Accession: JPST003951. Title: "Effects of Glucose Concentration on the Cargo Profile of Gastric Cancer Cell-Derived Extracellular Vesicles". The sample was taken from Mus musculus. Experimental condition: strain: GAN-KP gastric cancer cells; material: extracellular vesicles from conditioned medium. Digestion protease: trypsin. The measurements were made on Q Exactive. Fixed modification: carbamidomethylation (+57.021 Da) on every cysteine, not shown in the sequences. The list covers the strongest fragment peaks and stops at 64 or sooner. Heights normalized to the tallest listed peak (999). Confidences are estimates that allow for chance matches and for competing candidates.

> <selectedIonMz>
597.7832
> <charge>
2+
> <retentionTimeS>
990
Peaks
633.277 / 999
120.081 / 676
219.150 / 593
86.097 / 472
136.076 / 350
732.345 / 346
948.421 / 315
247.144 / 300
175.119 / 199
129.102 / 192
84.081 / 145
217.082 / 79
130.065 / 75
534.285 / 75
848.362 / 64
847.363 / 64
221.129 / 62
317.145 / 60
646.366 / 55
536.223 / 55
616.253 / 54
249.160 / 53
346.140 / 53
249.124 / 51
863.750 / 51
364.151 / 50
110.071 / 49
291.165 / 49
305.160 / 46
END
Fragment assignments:
  120.081 immonium F
  175.119 y1
  217.082 TD internal
  219.150 a2
  221.129 FT-CO internal
  247.144 b2
  249.124 FT internal
  317.145 y5++
  346.140 FTD-H2O internal
  364.151 FTD internal
  536.223 y4
  616.253 y5-NH3
  633.277 y5
  732.345 y6
  948.421 y8
What it could be:
* VFTDVPSNCR - 0.99
Mods: only the fixed ones
Elemental formula: C50H79N15O17S
Calculated mass: 1193.5499 Da
Mass error: +1.6 ppm
Backbone bonds with an ion: 5 of 9
Taxon: Mus musculus
Measured neutral mass: 1193.552 Da
Order not shown by the fragments: V1-F2, T3-D4, S7-C9